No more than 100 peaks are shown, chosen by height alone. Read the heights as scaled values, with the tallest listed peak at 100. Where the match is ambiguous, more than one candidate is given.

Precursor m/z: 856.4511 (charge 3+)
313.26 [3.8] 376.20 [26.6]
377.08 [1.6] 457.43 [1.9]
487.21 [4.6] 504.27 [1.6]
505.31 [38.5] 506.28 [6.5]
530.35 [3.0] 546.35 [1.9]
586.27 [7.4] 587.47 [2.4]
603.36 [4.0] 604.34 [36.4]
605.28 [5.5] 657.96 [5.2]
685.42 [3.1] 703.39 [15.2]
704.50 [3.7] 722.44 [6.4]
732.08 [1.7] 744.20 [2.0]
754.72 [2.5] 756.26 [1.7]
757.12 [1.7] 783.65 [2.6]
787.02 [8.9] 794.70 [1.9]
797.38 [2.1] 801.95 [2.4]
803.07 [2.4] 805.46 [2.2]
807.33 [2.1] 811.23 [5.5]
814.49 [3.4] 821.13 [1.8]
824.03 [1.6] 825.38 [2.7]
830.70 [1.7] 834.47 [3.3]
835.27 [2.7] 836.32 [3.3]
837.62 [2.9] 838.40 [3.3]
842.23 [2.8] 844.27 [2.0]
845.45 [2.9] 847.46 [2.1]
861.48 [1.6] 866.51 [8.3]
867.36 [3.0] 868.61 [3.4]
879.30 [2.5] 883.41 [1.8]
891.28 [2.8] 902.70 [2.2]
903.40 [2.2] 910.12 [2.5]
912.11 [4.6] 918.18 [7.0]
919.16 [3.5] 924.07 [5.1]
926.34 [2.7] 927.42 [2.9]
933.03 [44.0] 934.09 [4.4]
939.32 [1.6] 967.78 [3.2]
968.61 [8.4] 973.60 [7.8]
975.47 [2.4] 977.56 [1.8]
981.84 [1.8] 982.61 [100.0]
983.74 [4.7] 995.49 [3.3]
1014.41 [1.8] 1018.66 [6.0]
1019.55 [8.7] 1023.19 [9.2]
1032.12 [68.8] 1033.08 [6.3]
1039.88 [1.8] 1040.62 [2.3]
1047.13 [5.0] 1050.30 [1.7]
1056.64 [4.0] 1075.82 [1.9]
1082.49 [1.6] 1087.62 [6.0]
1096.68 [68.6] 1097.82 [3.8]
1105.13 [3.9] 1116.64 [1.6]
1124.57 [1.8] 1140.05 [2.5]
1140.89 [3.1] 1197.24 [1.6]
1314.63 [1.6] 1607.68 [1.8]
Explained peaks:
376.20 y1
377.08 y1+i
487.21 y2-H2O
505.31 y2
506.28 y2+i
604.34 y3
605.28 y3+i
657.96 b9²⁺
685.42 y4-H2O
703.39 y4
704.50 y4+i
722.44 b10²⁺
787.02 b11²⁺
797.38 b5-NH3
814.49 b5
866.51 y5
867.36 y5+i
933.03 b13²⁺
982.61 b14²⁺
995.49 y6
1023.19 b15-H2O²⁺
1032.12 b15²⁺
1056.64 b7
1096.68 b16²⁺
1314.63 b9
ID: K[TMT6plex]VEEVLEEEEEEYVVEK[TMT6plex]
Estimated confidence: moderate, 70%
Also possible: [TMT6plex]-KVEEVLEEEEEEYVVEK[TMT6plex] - very weak, 25%
The doubt is over which residue is modified.
Species: Homo sapiens
Measured neutral mass: 2566.331 Da

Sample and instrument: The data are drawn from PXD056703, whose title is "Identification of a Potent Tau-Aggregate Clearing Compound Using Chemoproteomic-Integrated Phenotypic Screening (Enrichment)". The origin of the sample is Homo sapiens. Recorded for this sample: strain: SH-SY5Y; material: cell lysate; extract: streptavidin enrichment of probe-labelled proteins. Digestion of the proteins employed trypsin. Run on Orbitrap Fusion Lumos, fragmented with CID. Fragment masses are of low resolution, good to about 0.5 m/z.